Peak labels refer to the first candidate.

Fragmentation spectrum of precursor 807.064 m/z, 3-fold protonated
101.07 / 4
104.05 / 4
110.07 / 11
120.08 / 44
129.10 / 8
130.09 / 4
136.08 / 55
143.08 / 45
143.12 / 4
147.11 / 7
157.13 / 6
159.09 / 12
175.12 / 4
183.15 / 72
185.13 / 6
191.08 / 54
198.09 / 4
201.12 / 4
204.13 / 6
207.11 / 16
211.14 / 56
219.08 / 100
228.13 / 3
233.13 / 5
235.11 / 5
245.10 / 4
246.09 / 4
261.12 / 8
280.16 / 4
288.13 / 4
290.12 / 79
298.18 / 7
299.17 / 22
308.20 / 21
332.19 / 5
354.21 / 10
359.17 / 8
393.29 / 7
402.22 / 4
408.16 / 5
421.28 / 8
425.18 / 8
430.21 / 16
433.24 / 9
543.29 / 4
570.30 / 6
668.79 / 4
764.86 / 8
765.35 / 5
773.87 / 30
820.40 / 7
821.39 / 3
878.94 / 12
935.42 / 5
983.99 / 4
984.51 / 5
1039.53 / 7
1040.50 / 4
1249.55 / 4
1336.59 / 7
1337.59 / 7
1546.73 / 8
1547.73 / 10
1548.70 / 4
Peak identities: b2 219.08 | b3 290.12 | internal PL-CO 183.15 | internal PL 211.14 | imm(Y) 136.08 | a2 191.08 | y13²⁺ 773.87 | internal PLP 308.20 | internal AY-CO 207.11 | y15²⁺ 878.94 | imm(W) 159.09 | imm(H) 110.07 | y13 M+1 1547.73 | y4 433.24 | internal PLPL 421.28 | y13 1546.73 | y13-H2O²⁺ 764.86 | y1-H2O 129.10 | internal YP 261.12 | y1 147.11 | y11 M+1 1337.59 | internal PIS 298.18 | y11 1336.59 | y7 820.40 | y2 204.13 | y5 570.30 | y8 935.42 | internal AY 235.11 | y13-NH3²⁺ 765.35 | internal YP-CO 233.13 | y3 332.19 | y11²⁺ 668.79 | y1-NH3 130.09 | internal IS 201.12 | imm(M) 104.05 | internal PIS-H2O 280.16 | imm(Q) 101.07 | y10 1249.55
Likeliest peptide: SMAYPLPLPISWQDSYHTQGK
Match probability: 99%
Alternatives: none close
Mods: none | Chemical formula: C111H163N27O32S | Intensity explained: 74% | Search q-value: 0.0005 | Order taken from the database: S1-M2, Y4-L6, P7-L8, P9-I10, W12-Q13, S15-Y16

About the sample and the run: Digestion protease: trypsin. The measurements used Q Exactive as the mass spectrometer and HCD for fragmentation.